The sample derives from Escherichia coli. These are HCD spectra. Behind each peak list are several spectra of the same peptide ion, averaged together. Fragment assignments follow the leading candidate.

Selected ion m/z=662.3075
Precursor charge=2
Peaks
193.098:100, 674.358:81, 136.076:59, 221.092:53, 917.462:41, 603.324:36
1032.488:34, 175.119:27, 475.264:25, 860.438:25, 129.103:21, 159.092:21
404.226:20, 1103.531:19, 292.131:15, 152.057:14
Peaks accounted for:
y1 +R 175.119
y4 +GTA 404.226
y5 +A 475.264
y6 +Q 603.324
y7 +A 674.358
y8 +W 860.438
y9 +G 917.462
y10 +D 1032.488
y11 +A 1103.531
b2 +GY 221.092
b3 +A 292.131
a2 193.098
Y immonium 136.076
W immonium 159.092
Likeliest peptide: GYADGWAQAGTAR, probability 99%
Elemental formula: C57H82N18O19; Monoisotopic mass: 1322.6004 Da; Share of listed intensity explained: 94%; Protein: Large ribosomal subunit protein uL6 (rplF, P0AG55); Location: 57-69; Species: Escherichia coli